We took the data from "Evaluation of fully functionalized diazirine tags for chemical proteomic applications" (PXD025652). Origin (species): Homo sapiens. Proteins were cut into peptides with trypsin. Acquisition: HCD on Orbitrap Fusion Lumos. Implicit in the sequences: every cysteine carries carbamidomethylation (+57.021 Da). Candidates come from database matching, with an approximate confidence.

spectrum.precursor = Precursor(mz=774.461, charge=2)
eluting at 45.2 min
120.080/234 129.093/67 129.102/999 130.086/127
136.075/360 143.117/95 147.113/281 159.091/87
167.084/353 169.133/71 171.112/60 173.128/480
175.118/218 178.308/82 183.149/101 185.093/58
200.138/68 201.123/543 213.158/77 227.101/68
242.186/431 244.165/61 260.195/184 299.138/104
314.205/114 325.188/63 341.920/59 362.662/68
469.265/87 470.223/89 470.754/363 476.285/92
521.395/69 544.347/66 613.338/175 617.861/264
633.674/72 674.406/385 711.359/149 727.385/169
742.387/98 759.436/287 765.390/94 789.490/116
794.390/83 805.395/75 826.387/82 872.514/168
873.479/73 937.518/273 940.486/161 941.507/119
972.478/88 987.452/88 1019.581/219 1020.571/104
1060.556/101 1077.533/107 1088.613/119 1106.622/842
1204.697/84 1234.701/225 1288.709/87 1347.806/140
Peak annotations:
y1: 147.113
y2: 260.195
y5: 544.347
y7: 759.436
y8: 872.514
y9: 1019.581
y10: 1106.622
y11: 1234.701
y11++: 617.861
y12: 1347.806
y12++: 674.406
b2: 201.123
b3: 314.205
b7: 789.490
b12: 1288.709
y1-H2O: 129.102
y1-NH3: 130.086
y2-H2O: 242.186
y10-H2O: 1088.613
a2: 173.128
internal-VL: 213.158
internal-LKSF: 476.285
imm. F: 120.080
Candidate peptides:
  TVLKSFLSQGQVLK [99%]
PTMs: none; Calculated monoisotopic mass: 1546.9083 Da; Explained intensity: 57%; Bond coverage: 9 of 13; Organism: Homo sapiens; Stretches of unproven order: T1-V2, S8-Q9, G10-V12